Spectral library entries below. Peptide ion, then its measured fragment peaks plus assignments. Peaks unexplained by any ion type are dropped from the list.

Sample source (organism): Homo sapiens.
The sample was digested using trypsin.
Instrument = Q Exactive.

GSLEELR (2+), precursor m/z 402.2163
145.061 2 b2
158.092 2 y1-NH3
175.119 6 y1
240.134 2 b3-H2O
271.177 3 y2-NH3
288.203 19 y2
372.174 2 internal LEE
417.246 18 y3
528.280 13 y4-H2O
546.288 100 y4
659.373 67 y5
Posterior probability: 0.98

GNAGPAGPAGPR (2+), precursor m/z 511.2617
172.072 5 b2
226.119 3 internal AGP
243.110 2 b3
300.131 1 b4
361.701 11 y8++
390.211 5 y9++
497.284 15 y5
554.306 53 y6
625.342 31 y7
722.395 100 y8
779.415 73 y9
850.455 16 y10
Posterior probability: 0.99

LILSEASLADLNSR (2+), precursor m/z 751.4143
175.119 5 y1
199.181 6 a2
227.175 5 b2
489.277 13 y4
675.340 19 y6
875.455 36 y8
946.495 49 y9
1075.540 21 y10
1162.570 100 y11
1275.651 90 y12
Posterior probability: 0.99

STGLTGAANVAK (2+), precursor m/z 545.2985
129.102 1 y1-H2O
147.113 2 y1
161.092 3 a2
171.076 4 b2-H2O
189.087 3 b2
218.150 2 y2
228.098 12 b3-H2O
246.108 6 b3
317.219 2 y3
431.263 3 y4
502.298 9 y5
573.337 7 y6
630.357 49 y7
731.405 100 y8
844.485 10 y9
901.512 45 y10
Posterior probability: 0.99